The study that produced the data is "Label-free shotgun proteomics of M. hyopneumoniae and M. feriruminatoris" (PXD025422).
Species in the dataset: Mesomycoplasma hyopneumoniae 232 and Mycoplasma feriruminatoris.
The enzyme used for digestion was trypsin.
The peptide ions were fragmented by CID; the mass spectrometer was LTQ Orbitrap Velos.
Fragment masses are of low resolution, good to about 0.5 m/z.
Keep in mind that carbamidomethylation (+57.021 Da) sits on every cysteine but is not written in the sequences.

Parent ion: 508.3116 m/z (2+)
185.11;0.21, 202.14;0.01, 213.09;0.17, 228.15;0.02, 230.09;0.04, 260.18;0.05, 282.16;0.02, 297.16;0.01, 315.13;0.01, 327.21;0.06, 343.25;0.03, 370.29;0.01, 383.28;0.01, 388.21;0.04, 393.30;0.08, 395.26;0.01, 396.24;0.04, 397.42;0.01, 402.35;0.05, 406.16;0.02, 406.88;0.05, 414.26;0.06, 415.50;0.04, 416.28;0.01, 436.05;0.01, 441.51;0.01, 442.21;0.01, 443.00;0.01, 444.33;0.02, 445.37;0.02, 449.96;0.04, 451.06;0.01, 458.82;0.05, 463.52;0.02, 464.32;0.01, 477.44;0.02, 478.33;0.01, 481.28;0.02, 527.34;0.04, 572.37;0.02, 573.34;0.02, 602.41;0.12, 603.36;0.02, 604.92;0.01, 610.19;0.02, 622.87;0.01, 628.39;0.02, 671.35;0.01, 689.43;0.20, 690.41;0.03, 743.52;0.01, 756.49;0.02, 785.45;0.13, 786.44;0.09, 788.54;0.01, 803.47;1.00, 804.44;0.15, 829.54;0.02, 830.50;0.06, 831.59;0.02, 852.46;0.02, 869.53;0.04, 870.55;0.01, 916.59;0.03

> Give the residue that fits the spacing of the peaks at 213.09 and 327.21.
Observed 114.12, residue mass 114.04, matched to asparagine (N).

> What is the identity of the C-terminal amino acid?
K = lysine.

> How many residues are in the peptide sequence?
Peptide length = 9 residues.

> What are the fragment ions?
y2 260.18, y3 388.21, y5 602.41, y6 689.43, y7 803.47, y7^2 402.35, y8 916.59, y8^2 458.82, b2 213.09, b3 327.21, b4 414.26, b5 527.34, b6 628.39, b7 756.49, b8 869.53, y7-H2O 785.45, y7-H2O^2 393.30, b4-H2O 396.24, a2 185.11, y5 M+1 603.36, y6 M+1 690.41, y7 M+1 804.44, b8 M+1 870.55

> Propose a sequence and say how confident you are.
VINSLTQIK [99%]

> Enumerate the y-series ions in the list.
y2, y3, y5, y6, y7 and y8.

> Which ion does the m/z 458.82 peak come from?
For m/z 458.82, the assignment is y8^2: the last 8 residues (INSLTQIK), charge 2+.

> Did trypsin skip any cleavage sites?
There are none.